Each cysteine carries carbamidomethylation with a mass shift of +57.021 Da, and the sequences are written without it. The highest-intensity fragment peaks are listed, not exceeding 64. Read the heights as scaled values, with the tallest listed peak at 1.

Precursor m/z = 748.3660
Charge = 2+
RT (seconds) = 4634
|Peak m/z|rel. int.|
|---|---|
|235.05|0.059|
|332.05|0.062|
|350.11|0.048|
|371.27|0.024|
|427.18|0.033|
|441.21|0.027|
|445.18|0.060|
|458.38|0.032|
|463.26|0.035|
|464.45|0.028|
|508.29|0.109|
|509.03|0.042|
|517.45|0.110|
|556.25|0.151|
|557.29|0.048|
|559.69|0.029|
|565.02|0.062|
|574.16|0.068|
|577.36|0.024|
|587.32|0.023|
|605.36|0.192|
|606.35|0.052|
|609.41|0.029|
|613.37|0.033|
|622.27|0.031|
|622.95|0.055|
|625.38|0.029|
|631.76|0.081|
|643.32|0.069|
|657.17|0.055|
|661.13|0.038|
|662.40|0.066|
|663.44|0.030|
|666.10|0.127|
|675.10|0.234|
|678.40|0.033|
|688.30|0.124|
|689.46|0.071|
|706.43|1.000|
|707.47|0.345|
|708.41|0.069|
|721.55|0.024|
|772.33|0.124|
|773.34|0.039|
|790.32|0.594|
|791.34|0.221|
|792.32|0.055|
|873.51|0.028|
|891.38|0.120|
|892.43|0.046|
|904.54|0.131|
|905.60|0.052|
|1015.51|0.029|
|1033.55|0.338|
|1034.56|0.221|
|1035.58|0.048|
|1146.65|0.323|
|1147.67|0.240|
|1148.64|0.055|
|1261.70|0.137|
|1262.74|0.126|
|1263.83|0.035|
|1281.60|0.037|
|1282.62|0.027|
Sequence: TLRSFTPTEIDSE (0.99)
Modified residues: none | Molecular formula: C64H102N16O25 | Monoisotopic mass: 1494.7202 Da | Precursor error: -1.8 ppm | Intensity explained: 77% | Bond coverage: 10 of 12 | Protein: Cytosine-containing mismatch-binding protein 1 (cmb1, Q10241) | Neutral mass: 1494.717 Da
Ion assignments: 706.43: b6, 790.32: y7, 707.47: b6+i, 1033.55: b9, 1146.65: b10, 1147.67: b10+i, 675.10: b12(2+), 1034.56: b9+i, 791.34: y7+i, 605.36: b5, 1261.70: b11, 904.54: b8, 1262.74: b11+i, 772.33: y7-H2O, 891.38: y8, 517.45: b9(2+), 508.29: b9-H2O(2+), 332.05: y3-H2O, 445.18: y4-H2O, 235.05: y2, 606.35: b5+i, 905.60: b8+i, 350.11: y3, 892.43: y8+i, 773.34: y7-H2O+i, 1281.60: y11, 463.26: y4, 678.40: a6, 458.38: b4, 1015.51: b9-H2O, 1282.62: y11+i, 441.21: b4-NH3, 371.27: b3, 577.36: a5, 587.32: b5-H2O

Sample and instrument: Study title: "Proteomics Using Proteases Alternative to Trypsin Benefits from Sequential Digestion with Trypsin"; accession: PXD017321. Derived from Schizosaccharomyces pombe OY26. The study compares proteases alternative to trypsin (elastase, AspN, GluC, chymotrypsin, proteinase K), alone or in sequential digestion with trypsin, for protein identification and sequence coverage in fission yeast whole cell lysates. The runs deposited here are replicate digests of one lysate with AspN or GluC. Digested with Glu-C. Data were collected with CID fragmentation on LTQ Orbitrap Elite. MS2 resolution: low (0.5 m/z tolerance).